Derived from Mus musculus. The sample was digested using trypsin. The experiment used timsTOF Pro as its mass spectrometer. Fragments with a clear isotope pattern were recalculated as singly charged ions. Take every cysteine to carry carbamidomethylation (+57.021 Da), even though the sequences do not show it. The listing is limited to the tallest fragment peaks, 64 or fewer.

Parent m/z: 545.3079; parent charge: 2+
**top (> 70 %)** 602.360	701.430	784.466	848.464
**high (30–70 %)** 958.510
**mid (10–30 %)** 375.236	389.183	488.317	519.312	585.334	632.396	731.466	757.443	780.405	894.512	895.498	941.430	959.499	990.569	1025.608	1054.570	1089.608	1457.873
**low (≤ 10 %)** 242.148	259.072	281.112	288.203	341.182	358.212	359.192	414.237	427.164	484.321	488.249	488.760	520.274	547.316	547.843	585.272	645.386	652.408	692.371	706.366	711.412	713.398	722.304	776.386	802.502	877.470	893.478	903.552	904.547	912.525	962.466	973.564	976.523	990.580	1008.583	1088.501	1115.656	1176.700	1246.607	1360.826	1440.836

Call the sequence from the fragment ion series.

For the precursor at m/z 545.3079 in charge state 2+, the neutral mass is 1088.601 Da.

y series, read from the C-terminus, starting from water plus a proton (19.018):
y2 288.203: +269.185 = a gap that may be L/I + R (this step gives no order)
y3 375.236: +87.033 = S
y4 488.317: +113.081 = L/I
y5 602.360: +114.043 = N
y6 701.430: +99.070 = V
y7 848.464: +147.034 = M(+15.99)
y8 976.523: +128.059 = Q
Difference between MH+ and the last y ion: 113.09 = L/I

Starting from a proton (1.007), the b series reads from the N-terminus:
b2 242.148: +241.141 = a gap that may be L/I + Q (this step gives no order)
b3 389.183: +147.035 = M(+15.99)
b4 488.249: +99.066 = V

Together the steps give LQM[Oxidation]VNLS[gap 269.185], with each open stretch written as its mass. L stands for leucine or isoleucine, which have the same mass.

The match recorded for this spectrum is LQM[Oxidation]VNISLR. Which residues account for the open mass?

269.185: LR, 269.185 by calculation
Total: 1088.601 Da calculated, 1088.601 Da from the precursor.

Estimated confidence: 99%
Ions assigned: 288.203 y2, 375.236 y3, 488.317 y4, 602.360 y5, 701.430 y6, 848.464 y7, 976.523 y8, 488.760 y8 2+, 242.148 b2, 389.183 b3, 488.249 b4, 358.212 y3-NH3, 585.334 y5-NH3, 784.466 y7-CH4SO, 912.525 y8-CH4SO, 958.510 y8-H2O, 959.499 y8-NH3, 585.272 b5-NH3, 1089.608 precursor